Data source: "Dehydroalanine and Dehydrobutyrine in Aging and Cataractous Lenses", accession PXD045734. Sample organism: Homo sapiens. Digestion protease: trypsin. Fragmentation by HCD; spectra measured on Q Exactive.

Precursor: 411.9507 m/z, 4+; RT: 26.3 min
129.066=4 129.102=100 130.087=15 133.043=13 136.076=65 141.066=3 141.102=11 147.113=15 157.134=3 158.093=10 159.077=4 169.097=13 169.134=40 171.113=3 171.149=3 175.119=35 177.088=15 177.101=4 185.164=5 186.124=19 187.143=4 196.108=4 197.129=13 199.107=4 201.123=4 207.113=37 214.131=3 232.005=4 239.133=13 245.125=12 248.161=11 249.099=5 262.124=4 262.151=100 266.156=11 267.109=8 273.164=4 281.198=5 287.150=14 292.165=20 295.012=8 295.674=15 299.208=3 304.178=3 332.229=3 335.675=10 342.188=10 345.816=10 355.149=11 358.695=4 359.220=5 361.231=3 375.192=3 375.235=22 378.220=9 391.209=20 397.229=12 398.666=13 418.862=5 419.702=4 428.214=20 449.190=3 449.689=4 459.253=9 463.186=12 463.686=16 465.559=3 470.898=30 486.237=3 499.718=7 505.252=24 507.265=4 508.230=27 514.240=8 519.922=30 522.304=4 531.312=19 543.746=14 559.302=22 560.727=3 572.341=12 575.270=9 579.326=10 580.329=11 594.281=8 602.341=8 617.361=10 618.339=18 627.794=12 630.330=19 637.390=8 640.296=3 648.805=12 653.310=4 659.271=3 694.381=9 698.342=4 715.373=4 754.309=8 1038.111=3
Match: SFRPAAC[Carbamidomethyl]ANHRDSR (confidence 99%)
Calculated monoisotopic mass: 1643.7699 Da | Error: +2.3 ppm | Share of listed intensity explained: 35% | Bonds covered: 9 of 13 | Protein match: Beta-crystallin A4 (CRYBA4, P53673) | Protein's organism: Homo sapiens | Neutral mass: 1643.774 Da | Order not shown by the fragments: P4-A5, A8-N9, H10-D12
What each peak is: y(2) at 262.151, a(2) at 207.113, y(1) at 175.119, y(12)+++ at 470.898, y(13)+++ at 519.922, y(8)++ at 508.230, b(5) at 559.302, y(7)++ at 428.214, b(3) at 391.209, b(6) at 630.330, y(9)++ at 543.746, imm. C(cam) at 133.043, y(2)-NH3 at 245.125, y(11)++ at 627.794, y(5)++ at 335.675, y(1)-NH3 at 158.093, a(6) at 602.341, y(8)-NH3++ at 499.718, y(11)+++ at 418.862, y(5)-NH3 at 653.310, y(7)-NH3++ at 419.702, b(3)++ at 196.108